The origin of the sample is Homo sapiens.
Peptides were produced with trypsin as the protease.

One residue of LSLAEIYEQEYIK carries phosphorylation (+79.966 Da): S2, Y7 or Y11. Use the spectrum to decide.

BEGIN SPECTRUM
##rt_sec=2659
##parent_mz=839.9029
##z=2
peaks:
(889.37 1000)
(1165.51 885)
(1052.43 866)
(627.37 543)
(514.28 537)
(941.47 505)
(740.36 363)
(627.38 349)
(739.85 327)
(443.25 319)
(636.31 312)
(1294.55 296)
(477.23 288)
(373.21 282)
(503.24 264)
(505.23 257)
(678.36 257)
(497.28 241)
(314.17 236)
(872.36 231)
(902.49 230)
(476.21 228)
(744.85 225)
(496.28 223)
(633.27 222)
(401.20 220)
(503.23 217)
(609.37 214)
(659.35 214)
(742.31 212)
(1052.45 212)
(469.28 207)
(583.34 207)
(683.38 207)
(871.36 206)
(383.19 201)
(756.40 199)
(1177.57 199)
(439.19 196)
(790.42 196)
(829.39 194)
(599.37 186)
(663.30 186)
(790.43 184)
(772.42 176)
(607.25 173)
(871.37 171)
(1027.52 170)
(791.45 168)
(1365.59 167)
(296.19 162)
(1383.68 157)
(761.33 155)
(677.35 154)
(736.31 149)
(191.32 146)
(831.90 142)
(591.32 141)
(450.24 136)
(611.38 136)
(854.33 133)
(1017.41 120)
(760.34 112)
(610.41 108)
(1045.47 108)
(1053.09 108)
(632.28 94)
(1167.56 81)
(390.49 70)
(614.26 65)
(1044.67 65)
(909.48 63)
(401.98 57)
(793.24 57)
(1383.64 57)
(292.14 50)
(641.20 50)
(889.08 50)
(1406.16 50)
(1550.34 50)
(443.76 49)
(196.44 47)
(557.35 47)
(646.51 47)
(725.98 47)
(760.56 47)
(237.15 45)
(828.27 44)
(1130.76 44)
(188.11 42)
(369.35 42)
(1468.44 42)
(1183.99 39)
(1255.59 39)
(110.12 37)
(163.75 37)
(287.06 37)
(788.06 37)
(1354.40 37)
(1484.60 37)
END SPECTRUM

Evidence: y3 at 503.23, b7 at 790.43 and y6 at 889.37. Fits Y11. Does not fit Y7. On the basis of y6 at 889.37, y7 at 1052.43 and y8 at 1165.51, the site that fits is Y11, not S2. Localized to Y11: LSLAEIYEQEY(+79.97)IK.

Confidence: almost certain
Matched peaks: y6 889.37, y8 1165.51, y7 1052.43, b6 627.37, b5 514.28, y11++ 739.85, y9 1294.55, b5-H2O 496.28, SLAE internal 401.20, y3 503.23, b6-H2O 609.37, y5-H2O 742.31, y6-H2O 871.36, a6 599.37, b7 790.43, b7-H2O 772.42, y10 1365.59, b3-H2O 296.19, y4 632.28, y4-H2O 614.26